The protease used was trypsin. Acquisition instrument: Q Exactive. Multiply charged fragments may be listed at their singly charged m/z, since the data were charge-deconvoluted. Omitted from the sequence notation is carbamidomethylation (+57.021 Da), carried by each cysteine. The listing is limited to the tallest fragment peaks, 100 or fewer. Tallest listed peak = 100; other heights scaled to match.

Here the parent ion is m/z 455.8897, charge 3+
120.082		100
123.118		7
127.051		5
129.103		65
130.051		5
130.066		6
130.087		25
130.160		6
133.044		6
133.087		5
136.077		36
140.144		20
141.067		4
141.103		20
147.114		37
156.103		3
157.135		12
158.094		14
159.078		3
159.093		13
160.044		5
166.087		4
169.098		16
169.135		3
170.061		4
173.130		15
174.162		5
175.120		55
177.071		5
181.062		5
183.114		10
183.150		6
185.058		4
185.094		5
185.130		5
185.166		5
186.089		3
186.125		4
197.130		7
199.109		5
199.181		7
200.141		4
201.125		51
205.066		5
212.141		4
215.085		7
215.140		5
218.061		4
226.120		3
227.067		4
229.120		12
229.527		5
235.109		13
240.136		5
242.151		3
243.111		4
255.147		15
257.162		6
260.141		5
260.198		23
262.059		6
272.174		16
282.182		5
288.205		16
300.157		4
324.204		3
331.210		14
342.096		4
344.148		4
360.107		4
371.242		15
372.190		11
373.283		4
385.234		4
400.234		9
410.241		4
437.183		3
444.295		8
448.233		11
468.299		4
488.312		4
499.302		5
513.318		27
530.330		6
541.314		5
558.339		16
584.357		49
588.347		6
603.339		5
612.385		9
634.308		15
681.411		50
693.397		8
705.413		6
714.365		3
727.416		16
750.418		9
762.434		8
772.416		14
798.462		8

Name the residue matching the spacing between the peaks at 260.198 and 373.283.
The separation is 113.085, consistent with leucine or isoleucine (L/I) at residue mass 113.084.

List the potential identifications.
KQDFDEDDILK, probability 99%

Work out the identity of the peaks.
147.114 y_1+ | 260.198 y_2+ | 373.283 y_3+ | 488.312 y_4+ | 603.339 y_5+ | 257.162 b_2+ | 372.190 b_3+ | 129.103 y_1-H2O+ | 130.087 y_1-NH3+ | 714.365 y_6-H2O+ | 240.136 b_2-NH3+ | 120.082 immonium F

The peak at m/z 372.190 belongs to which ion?
The ion at m/z 372.190 is b_3+, corresponding to the first 3 residues (KQD), charge 1+.